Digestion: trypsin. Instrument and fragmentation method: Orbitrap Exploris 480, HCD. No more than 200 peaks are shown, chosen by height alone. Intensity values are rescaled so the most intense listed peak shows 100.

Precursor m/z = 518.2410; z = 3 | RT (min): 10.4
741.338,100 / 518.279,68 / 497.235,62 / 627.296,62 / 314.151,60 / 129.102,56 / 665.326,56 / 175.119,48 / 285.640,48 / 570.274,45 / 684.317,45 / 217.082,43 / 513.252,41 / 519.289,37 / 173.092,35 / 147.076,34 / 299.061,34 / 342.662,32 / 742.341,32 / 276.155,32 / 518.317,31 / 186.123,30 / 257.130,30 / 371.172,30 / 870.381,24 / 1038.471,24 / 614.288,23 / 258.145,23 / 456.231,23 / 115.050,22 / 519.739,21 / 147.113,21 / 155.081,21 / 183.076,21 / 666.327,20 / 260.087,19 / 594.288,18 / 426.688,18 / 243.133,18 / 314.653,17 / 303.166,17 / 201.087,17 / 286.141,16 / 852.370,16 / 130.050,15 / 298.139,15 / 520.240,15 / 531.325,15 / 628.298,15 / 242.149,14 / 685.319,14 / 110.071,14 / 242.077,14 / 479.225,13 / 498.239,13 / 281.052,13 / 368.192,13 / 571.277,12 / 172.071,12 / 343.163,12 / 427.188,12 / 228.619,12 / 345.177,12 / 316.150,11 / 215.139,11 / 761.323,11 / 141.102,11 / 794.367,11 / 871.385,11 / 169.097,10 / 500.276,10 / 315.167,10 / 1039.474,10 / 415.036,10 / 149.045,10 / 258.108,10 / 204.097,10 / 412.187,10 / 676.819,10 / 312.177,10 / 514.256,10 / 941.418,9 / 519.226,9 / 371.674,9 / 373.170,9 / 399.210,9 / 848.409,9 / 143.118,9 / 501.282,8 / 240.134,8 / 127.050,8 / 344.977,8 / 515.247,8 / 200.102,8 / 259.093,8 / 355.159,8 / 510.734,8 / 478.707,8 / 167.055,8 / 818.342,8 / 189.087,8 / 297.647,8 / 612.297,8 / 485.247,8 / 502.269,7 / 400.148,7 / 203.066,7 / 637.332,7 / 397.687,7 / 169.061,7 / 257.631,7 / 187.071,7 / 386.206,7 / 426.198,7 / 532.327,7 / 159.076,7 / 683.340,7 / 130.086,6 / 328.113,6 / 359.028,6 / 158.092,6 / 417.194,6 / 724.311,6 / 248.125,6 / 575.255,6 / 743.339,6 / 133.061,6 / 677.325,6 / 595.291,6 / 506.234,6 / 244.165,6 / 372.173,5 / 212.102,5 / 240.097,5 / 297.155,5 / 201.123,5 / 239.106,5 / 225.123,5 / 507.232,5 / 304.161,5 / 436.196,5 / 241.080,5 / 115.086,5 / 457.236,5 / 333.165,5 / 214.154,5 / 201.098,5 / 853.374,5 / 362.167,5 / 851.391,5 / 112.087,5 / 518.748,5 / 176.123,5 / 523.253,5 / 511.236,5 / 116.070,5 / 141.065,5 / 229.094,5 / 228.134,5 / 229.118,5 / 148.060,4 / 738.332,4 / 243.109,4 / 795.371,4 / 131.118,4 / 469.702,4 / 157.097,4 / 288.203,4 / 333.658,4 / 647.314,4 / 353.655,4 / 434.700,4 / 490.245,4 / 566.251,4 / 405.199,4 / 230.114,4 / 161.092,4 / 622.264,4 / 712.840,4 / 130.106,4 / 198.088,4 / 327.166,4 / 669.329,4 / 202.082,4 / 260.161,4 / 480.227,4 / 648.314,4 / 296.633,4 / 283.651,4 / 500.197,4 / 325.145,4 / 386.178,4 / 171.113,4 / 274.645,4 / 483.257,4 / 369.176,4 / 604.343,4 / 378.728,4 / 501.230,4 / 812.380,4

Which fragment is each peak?
| m/z | ion |
|---|---|
| 175.12 | y1 |
| 312.18 | y2 |
| 399.21 | y3 |
| 456.23 | y4 |
| 228.62 | y4²⁺ |
| 513.25 | y5 |
| 257.13 | y5²⁺ |
| 570.27 | y6 |
| 285.64 | y6²⁺ |
| 627.30 | y7 |
| 314.15 | y7²⁺ |
| 684.32 | y8 |
| 342.66 | y8²⁺ |
| 741.34 | y9 |
| 371.17 | y9²⁺ |
| 870.38 | y10 |
| 941.42 | y11 |
| 1038.47 | y12 |
| 676.82 | y15²⁺ |
| 201.09 | b2 |
| 258.11 | b3 |
| 386.21 | b4 |
| 515.25 | b5 |
| 612.30 | b6 |
| 683.34 | b7 |
| 812.38 | b8 |
| 158.09 | y1-NH3 |
| 248.13 | y5-H2O²⁺ |
| 724.31 | y9-NH3 |
| 362.17 | y9-H2O²⁺ |
| 510.73 | y12-H2O²⁺ |
| 575.26 | y13-H2O²⁺ |
| 183.08 | b2-H2O |
| 240.10 | b3-H2O |
| 368.19 | b4-H2O |
| 369.18 | b4-NH3 |
| 497.24 | b5-H2O |
| 594.29 | b6-H2O |
| 297.65 | b6-H2O²⁺ |
| 298.14 | b6-NH3²⁺ |
| 665.33 | b7-H2O |
| 333.17 | b7-H2O²⁺ |
| 333.66 | b7-NH3²⁺ |
| 794.37 | b8-H2O |
| 397.69 | b8-H2O²⁺ |
| 851.39 | b9-H2O |
| 852.37 | b9-NH3 |
| 426.20 | b9-H2O²⁺ |
| 426.69 | b9-NH3²⁺ |
| 173.09 | a2 |
| 230.11 | a3 |
| 115.05 | int. GG |
| 141.10 | int. PA-CO |
| 159.08 | int. EG-CO |
| 169.06 | int. EG-H2O |
| 169.10 | int. PA |
| 172.07 | int. GGG |
| 186.12 | int. GK |
| 187.07 | int. EG |
| 202.08 | int. GGS |
| 229.09 | int. GGGG |
| 240.13 | int. KE-H2O |
| 258.15 | int. KE |
| 297.16 | int. GKE-H2O |
| 315.17 | int. GKE |
| 355.16 | int. PAEG |
| 110.07 | immonium H |
| 112.09 | immonium R-NH3 |
| 176.12 | y1 iso1 |
| 229.12 | y4²⁺ iso1 |
| 257.63 | y5²⁺ iso1 |
| 286.14 | y6²⁺ iso1 |
| 314.65 | y7²⁺ iso1 |
| 343.16 | y8²⁺ iso1 |
| 371.67 | y9²⁺ iso1 |
| 372.17 | y9²⁺ iso2 |
| 427.19 | b9-NH3²⁺ iso1 |
| 457.24 | y4 iso1 |
| 498.24 | b5-H2O iso1 |
| 511.24 | y12-H2O²⁺ iso1 |
| 514.26 | y5 iso1 |
| 571.28 | y6 iso1 |
| 595.29 | b6-H2O iso1 |
| 628.30 | y7 iso1 |
| 666.33 | b7-H2O iso1 |
| 677.33 | y15²⁺ iso1 |
| 685.32 | y8 iso1 |
| 742.34 | y9 iso1 |
| 743.34 | y9 iso2 |
| 795.37 | b8-H2O iso1 |
| 853.37 | b9-NH3 iso1 |
| 871.39 | y10 iso1 |
| 1039.47 | y12 iso1 |

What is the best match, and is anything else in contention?
  EAGKEPAEGGGGGGSHR [near certain]

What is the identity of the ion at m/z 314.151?
Assignment for m/z 314.151: y7²⁺, i.e. the last 7 residues (GGGGSHR), charge 2+.

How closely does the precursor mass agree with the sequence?
Theory gives m/z 518.2415; the error is then -0.9 ppm.

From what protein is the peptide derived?
Vesicle amine transport 1 like (VAT1L, F6RA71), residues 120 to 136.